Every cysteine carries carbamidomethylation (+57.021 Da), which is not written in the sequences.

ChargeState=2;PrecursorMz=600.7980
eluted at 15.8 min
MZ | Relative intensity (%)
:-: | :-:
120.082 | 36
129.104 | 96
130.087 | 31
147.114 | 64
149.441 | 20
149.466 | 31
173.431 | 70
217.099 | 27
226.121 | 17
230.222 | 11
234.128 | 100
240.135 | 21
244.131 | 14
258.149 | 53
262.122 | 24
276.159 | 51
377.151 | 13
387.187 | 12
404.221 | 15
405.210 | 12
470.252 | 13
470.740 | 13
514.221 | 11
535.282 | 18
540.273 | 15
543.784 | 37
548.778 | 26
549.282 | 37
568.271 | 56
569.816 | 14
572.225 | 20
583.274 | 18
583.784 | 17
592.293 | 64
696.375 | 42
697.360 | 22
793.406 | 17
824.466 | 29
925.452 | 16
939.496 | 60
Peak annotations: y1 at 147.11; y2 at 276.16; y3 at 405.21; y4 at 568.27; y5 at 696.38; y6 at 824.47; y7 at 939.50; y7++ at 470.25; y8++ at 543.78; b2 at 262.12; b3 at 377.15; b7 at 925.45; y1-H2O at 129.10; y1-NH3 at 130.09; y2-H2O at 258.15; y3-H2O at 387.19; y6-NH3++ at 404.22; a2 at 234.13; parent-NH3++ at 592.29; internal-DK at 244.13; immonium F at 120.08
Suggested sequence: NFDKKYEEK
Match probability: 0.99
Modified residues: none
Formula: C54H81N13O18
Calculated mass: 1199.5823 Da
Explained intensity: 66%
Bond coverage: 8 of 8
Source protein: Uncharacterized protein (HMPREF0397_1798, D5RF13)
Taxon: Fusobacterium nucleatum
Precursor neutral mass: 1199.581 Da
Residues whose order the peaks leave open: none

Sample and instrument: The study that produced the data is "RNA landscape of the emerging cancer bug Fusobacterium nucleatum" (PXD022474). Species sampled: Fusobacterium nucleatum subsp. nucleatum ATCC 23726. Recorded for this sample: strain: ATCC 23726. The digestion used trypsin. Mass spectrometer Orbitrap Fusion, fragmentation HCD.